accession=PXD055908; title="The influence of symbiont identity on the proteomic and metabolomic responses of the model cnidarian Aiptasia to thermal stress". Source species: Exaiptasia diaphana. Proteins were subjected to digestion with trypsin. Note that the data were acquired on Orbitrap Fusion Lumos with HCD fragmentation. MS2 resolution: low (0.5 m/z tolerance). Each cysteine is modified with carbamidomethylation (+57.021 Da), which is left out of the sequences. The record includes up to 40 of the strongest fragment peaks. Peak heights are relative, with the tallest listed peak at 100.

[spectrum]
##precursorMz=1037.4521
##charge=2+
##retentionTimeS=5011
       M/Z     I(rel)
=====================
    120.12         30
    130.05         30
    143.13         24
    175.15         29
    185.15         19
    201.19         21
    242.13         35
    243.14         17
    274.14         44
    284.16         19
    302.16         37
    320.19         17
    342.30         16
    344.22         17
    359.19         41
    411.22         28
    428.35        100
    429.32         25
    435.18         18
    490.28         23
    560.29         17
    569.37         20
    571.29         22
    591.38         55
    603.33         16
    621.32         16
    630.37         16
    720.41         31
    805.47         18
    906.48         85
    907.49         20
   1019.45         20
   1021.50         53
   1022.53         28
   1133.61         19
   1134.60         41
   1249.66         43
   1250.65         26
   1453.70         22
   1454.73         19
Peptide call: DWGFDGFDLDWEYPGVR
Probability correct: 0.99
Mods: none
Intensity explained: 69%
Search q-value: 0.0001
Protein: GH18 domain-containing protein (A0A913XU02)
Protein positions: 129-145
Organism: Exaiptasia diaphana
Observed mass: 2072.890 Da
Peak assignments: y1 (175.15) | y4 (428.35) | y5 (591.38) | y6 (720.41) | y7 (906.48) | y8 (1021.50) | y9 (1134.60) | y10 (1249.66) | y12 (1453.70) | b2 (302.16) | b3 (359.19) | b5 (621.32) | y4-NH3 (411.22) | b2-H2O (284.16) | b5-H2O (603.33) | a2 or y2 (274.14) | F immonium (120.12) | y4 isotope (429.32) | y7 isotope (907.49) | y8 isotope (1022.53) | y10 isotope (1250.65) | y12 isotope (1454.73)